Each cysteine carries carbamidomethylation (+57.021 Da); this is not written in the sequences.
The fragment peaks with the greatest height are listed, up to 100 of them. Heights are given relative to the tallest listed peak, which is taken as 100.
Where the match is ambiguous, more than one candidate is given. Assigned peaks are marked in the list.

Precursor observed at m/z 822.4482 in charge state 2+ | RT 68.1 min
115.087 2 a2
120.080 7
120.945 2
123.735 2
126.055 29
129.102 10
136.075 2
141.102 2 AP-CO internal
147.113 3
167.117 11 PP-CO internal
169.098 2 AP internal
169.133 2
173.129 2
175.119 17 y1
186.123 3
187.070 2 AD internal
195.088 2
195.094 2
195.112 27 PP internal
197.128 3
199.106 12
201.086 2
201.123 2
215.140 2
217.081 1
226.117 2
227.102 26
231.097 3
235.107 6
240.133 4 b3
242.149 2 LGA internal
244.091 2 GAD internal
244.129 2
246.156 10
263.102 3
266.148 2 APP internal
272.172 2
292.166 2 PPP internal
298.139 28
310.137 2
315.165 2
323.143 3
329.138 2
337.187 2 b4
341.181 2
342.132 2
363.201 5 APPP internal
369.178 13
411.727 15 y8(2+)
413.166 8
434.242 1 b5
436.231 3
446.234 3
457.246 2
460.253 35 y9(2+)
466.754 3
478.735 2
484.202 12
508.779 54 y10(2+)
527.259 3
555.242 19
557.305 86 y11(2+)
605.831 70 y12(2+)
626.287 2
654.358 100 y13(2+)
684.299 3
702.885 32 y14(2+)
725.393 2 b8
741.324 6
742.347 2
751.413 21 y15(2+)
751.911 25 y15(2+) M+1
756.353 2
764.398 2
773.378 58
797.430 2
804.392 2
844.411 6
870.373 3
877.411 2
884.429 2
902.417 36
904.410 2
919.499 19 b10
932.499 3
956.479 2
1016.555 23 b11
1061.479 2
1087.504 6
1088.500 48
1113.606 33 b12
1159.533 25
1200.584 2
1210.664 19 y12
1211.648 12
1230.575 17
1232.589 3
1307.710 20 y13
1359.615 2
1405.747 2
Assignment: AAPPPPPPPPPPLGADR
Match probability: 99%
PTMs: none | Formula: C77H118N20O20 | Calculated monoisotopic mass: 1642.8831 Da | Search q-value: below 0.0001 | From protein: Serine/threonine-protein phosphatase 2B catalytic subunit beta isoform (Ppp3cb, P48453) | Protein positions: 9-25 | Taxon: Mus musculus | Observed mass: 1642.882 Da | Order not shown by the fragments: L13-D16

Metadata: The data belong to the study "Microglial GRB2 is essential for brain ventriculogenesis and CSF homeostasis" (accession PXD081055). Sample species: Mus musculus. Sample details: material: whole brain; genotype: wild type (Grb2 fl/fl control). Digested with trypsin. These are HCD spectra acquired on Q Exactive Plus.